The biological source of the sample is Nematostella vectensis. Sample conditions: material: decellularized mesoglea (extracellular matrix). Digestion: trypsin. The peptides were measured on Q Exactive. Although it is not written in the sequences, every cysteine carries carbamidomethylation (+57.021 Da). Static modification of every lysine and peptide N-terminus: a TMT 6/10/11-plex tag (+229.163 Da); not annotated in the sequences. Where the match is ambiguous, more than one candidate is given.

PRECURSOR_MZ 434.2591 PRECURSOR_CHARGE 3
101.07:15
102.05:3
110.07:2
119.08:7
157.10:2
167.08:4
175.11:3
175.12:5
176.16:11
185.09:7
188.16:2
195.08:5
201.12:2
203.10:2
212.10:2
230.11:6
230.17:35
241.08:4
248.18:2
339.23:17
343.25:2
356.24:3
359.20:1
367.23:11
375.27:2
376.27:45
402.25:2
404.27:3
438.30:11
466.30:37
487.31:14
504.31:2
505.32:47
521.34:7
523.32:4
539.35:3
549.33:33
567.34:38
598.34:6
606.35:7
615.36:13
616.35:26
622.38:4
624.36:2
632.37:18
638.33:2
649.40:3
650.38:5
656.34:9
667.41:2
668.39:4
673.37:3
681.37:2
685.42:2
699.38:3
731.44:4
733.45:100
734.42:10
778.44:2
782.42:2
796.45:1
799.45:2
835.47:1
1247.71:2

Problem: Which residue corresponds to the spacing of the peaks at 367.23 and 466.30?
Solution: The gap is 99.07, which matches valine (V), residue mass 99.07.

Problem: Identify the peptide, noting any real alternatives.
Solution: HVTTQEK
Assignment confidence: very strong, 99%

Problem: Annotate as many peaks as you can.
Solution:
| m/z | ion |
|---|---|
| 101.07 | immonium Q |
| 102.05 | immonium E |
| 110.07 | immonium H |
| 175.11 | internal TT-CO |
| 185.09 | internal TT-H2O |
| 201.12 | internal VT |
| 203.10 | internal TT |
| 212.10 | internal TQ-H2O |
| 230.11 | internal TQ |
| 230.17 | cleaved tag |
| 339.23 | a1 |
| 359.20 | y4-NH3²⁺ |
| 367.23 | b1 |
| 376.27 | y1 |
| 438.30 | a2 |
| 466.30 | b2 |
| 487.31 | y2-H2O |
| 505.32 | y2 |
| 539.35 | a3 |
| 549.33 | b3-H2O |
| 567.34 | b3 |
| 615.36 | y3-H2O |
| 616.35 | y3-NH3 |
| 650.38 | b4-H2O |
| 668.39 | b4 |
| 734.42 | y4 |
| 778.44 | b5-H2O |
| 796.45 | b5 |
| 835.47 | y5 |

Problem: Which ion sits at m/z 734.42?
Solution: m/z 734.42 is identified as y4, representing the last 4 residues (TQEK), charge 1+.

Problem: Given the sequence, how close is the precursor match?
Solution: A theoretical m/z of 434.2590 puts the error at +0.2 ppm.

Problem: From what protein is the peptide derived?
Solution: Thypedin (NEMVEDRAFT_v1g238389, A7RHW3), residues 215 to 221.